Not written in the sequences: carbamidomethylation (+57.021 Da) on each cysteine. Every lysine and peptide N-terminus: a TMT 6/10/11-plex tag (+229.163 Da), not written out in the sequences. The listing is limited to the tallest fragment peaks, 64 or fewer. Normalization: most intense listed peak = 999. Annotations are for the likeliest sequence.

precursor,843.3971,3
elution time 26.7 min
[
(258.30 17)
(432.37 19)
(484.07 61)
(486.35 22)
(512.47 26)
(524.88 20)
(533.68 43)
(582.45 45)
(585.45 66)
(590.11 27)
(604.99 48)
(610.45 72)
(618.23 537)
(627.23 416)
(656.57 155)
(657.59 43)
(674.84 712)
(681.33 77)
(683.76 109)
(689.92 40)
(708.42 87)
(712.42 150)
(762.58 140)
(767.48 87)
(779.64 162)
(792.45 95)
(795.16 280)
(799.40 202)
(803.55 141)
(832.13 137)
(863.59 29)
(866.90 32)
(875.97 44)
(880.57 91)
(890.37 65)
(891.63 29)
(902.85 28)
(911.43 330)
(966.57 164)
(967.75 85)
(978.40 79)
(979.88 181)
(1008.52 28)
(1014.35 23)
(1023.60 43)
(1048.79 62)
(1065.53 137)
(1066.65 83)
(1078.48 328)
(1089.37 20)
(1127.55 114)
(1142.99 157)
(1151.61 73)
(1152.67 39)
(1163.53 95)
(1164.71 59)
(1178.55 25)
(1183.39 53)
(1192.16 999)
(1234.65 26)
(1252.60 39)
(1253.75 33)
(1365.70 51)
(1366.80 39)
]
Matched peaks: y5 708.42, y6 779.64, y8 978.40, y10 1163.53, y10^2 582.45, y15^2 863.59, b2 486.35, b3 585.45, b4 656.57, b5 803.55, b6 966.57, b7 1023.60, b8 1151.61, b9 1252.60, b9^2 627.23, b10 1365.70, b10^2 683.76, b15^2 911.43, b16^2 979.88, y2-H2O 258.30, y5-H3PO4 610.45, y6-H3PO4 681.33, y7-NH3 890.37, y8-H3PO4 880.57, y9-H3PO4 1008.52, y10-H3PO4 1065.53, y10-H3PO4^2 533.68, y11-H3PO4 1178.55, y11-H3PO4^2 590.11, b10-H2O^2 674.84, b17-H3PO4^2 1014.35, b18-H3PO4^2 1078.48, b19-H3PO4^2 1142.99, b4+i 657.59, b6+i 967.75, y10-H3PO4+i 1066.65, b8+i 1152.67, y10+i 1164.71, b9+i 1253.75, b10+i 1366.80
Peptide call: QQVAFYGQTLGQAQAHS[+79.9663]QEQ, 0.99
Mods: phosphorylation on S17; Theoretical neutral mass: 2527.1696 Da; Error: -0.0 ppm; Bonds covered: 13 of 19; Source protein: Far upstream element-binding protein 3 (FUBP3, Q96I24); Protein positions: 553-572; Protein's organism: Homo sapiens; Precursor neutral mass: 2527.169 Da; Stretches of unproven order: Q1-Q2, G11-Q12, A13-Q14, S17-Q20

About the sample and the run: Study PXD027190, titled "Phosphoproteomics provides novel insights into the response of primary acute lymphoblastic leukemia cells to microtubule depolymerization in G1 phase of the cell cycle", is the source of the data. Species sampled: Homo sapiens. Sample details: strain: ALL-5 primary acute lymphoblastic leukemia cells; material: cells (G1 phase, elutriated); health: acute lymphoblastic leukemia; medium: Iscove's Modified Dulbecco's Medium with supplements; extract: phosphopeptide enriched (TiO2 and Fe-NTA). Cleaved with trypsin. Mass spectrometer: Orbitrap Fusion Lumos. The fragment scans are low resolution (about ±0.5 m/z).